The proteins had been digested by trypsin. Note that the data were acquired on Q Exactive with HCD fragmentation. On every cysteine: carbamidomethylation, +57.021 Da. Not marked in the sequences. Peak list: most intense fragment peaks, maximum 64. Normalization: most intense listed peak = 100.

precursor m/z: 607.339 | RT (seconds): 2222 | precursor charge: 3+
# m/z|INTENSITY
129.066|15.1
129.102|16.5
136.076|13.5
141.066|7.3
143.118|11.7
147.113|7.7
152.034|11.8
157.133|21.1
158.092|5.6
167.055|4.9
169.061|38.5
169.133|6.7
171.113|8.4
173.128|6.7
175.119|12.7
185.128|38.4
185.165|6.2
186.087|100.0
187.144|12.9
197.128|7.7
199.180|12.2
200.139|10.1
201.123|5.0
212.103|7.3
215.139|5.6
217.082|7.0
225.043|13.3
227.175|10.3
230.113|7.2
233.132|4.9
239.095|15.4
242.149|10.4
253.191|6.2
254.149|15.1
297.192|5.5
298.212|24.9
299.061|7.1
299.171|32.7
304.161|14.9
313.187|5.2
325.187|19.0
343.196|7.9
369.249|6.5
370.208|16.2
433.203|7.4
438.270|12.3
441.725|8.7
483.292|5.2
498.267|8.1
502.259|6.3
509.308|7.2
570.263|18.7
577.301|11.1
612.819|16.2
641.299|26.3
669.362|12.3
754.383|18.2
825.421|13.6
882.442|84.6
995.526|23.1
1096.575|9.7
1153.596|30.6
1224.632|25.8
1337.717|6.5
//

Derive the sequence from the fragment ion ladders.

With m/z 607.339 and charge 3+, the precursor has a neutral mass of 1818.995 Da.

Start at 19.018 (water plus a proton) and follow the y series from the C-terminus:
y1 175.119: +156.101 = R
y2 304.161: +129.042 = E
y3 433.203: +129.042 = E
y4 570.263: +137.060 = H
y5 641.299: +71.036 = A
y6 754.383: +113.084 = L/I
y7 825.421: +71.038 = A
y8 882.442: +57.021 = G
y9 995.526: +113.084 = L/I
y10 1096.575: +101.049 = T
y11 1153.596: +57.021 = G
y12 1224.632: +71.036 = A
y13 1337.717: +113.085 = L/I
From the end of the y ladder to the whole peptide (MH+): 482.29 = a stretch that the mass alone does not identify

Starting from a proton (1.007), the b series reads from the N-terminus:
b2 186.087: +185.080 = a mass that would fit A + N, or G + Q
b3 299.171: +113.084 = L/I
b4 370.208: +71.037 = A
b5 483.292: +113.084 = L/I

The steps fix [gap 185.080]LALLAGTLGALAHEER, where a mass stands for residues that they leave open. Any L could be I.

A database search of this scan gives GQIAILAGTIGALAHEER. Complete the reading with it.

GQ weighs 185.080, for the gap of 185.080.
The peptide's calculated mass is 1818.995 Da.

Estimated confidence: firm, 99%
Peak identities:
186.087: b2
882.442: y8
169.061: b2-NH3
185.128: int IA
299.171: b3
1153.596: y11
641.299: y5
1224.632: y12
298.212: int IAI
995.526: y9
157.133: int IA-CO
570.263: y4
754.383: y6
370.208: b4
612.819: y12^2
129.066: int AG
304.161: y2
825.421: y7
187.144: int TI-CO
175.119: y1
669.362: y13^2
199.180: int IL-CO
143.118: int IG-CO
577.301: y11^2
242.149: int QI
227.175: int IL
1096.575: y10
441.725: y8^2
171.113: int IG
498.267: y9^2
343.196: int LAGT
197.128: int TI-H2O
433.203: y3
212.103: int AGT-H2O
230.113: int AGT
1337.717: y13
369.249: int AILA
215.139: int TI
158.092: a2
483.292: b5
313.187: int QIA